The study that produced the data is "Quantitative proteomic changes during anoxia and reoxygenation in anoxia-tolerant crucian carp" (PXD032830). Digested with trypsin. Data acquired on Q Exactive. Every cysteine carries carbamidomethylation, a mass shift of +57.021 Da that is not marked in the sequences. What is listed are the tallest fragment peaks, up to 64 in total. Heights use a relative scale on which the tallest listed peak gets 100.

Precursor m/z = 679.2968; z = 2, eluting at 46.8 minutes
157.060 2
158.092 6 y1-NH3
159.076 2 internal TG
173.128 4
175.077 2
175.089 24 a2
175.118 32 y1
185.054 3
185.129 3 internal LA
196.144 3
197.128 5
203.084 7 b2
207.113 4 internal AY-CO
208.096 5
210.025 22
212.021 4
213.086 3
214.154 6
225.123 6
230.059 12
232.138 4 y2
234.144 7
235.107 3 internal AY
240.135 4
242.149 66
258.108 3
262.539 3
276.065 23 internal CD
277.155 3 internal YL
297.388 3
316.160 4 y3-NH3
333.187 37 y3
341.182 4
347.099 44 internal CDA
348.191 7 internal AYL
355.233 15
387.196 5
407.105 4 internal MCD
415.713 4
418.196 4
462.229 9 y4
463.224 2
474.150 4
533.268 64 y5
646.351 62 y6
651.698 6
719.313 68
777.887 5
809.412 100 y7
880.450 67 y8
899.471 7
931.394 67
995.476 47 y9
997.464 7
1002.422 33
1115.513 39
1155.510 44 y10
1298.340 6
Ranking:
  AMCDAYLAETGR	confident, 99%
Modified residues: only the fixed ones
Share of listed intensity explained: 58%
Bonds covered: 10 of 11
Neutral mass: 1356.579 Da
Order taken from the database: A1-M2
Likely interfering peptide: IQIAPDSGGMPDR (2+, m/z 678.83): 242.149 is b2 | 355.233 is b3 | 387.196 is y3 | 719.313 is y7 | 931.394 is y9 | 1002.422 is y10 | 1115.513 is y11